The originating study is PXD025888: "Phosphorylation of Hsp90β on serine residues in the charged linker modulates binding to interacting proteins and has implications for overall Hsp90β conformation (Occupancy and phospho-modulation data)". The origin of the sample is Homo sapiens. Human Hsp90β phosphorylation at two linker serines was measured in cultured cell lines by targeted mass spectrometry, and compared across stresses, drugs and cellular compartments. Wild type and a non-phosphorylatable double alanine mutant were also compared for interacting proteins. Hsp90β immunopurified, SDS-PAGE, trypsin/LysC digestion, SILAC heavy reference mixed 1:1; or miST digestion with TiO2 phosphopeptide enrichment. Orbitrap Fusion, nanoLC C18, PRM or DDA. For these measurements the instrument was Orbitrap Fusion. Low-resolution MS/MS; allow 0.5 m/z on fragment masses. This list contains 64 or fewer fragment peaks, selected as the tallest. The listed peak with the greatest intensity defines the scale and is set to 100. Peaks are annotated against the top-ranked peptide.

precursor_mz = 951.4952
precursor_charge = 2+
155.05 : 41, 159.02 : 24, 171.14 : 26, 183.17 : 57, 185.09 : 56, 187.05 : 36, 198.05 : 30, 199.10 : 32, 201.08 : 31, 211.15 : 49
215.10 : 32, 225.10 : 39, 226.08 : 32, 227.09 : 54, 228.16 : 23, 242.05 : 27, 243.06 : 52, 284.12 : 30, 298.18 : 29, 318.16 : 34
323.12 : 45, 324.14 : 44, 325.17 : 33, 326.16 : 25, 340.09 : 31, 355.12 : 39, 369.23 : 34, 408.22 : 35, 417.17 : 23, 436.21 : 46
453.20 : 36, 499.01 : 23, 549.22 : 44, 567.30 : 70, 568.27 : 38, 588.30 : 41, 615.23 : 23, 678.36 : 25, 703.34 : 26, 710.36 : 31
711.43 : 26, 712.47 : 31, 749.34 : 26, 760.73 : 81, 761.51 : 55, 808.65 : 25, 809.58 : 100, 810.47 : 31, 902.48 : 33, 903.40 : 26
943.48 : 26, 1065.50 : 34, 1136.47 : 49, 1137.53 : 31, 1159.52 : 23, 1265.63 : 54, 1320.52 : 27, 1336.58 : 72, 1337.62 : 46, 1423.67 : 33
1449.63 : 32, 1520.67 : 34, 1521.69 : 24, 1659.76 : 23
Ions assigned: 155.05 is y(1), 215.10 is a(2), 225.10 is b(2)-H2O, 243.06 is b(2), 318.16 is y(2), 323.12 is b(3)-NH3, 340.09 is b(3), 417.17 is y(3), 436.21 is b(4)-NH3, 453.20 is b(4), 549.22 is b(5)-NH3, 588.30 is y(5), 749.34 is b(7)-NH3, 902.48 is y(8), 943.48 is precursor-NH3++, 1065.50 is y(9), 1136.47 is y(10), 1137.53 is y(10) iso1, 1265.63 is y(11), 1336.58 is y(12), 1337.62 is y(12) iso1, 1449.63 is y(13), 1659.76 is y(15)
Sequence: QNPLLAEAYSNLGNVYK(+8) (confident, 99%)
Mods: a heavy SILAC label on K17; Theoretical neutral mass: 1900.9774 Da; Error: -0.8 ppm; Share of listed intensity explained: 37%; Cleavages seen: 12 of 16; Protein match: UDP-N-acetylglucosamine--peptide N-acetylglucosaminyltransferase 110 kDa subunit (OGT, O15294); Measured neutral mass: 1900.976 Da